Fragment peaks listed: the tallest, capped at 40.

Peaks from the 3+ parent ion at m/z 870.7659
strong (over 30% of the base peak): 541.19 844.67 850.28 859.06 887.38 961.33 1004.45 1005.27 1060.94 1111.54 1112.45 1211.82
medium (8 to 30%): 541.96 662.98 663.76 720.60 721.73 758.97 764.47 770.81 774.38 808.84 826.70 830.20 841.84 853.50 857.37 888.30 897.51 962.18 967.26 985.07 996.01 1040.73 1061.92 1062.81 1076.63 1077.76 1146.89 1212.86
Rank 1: unassigned

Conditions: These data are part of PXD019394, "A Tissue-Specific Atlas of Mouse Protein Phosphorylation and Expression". Organism of origin: Mus musculus. The sample: run type: fraction series; material: brain; extract: whole proteome, in-gel tryptic digest; fraction: 3. Protease: trypsin. The peptide ions were fragmented by CID; the mass spectrometer was LTQ Orbitrap. Fragments were measured at unit resolution, so match them within 0.5 m/z.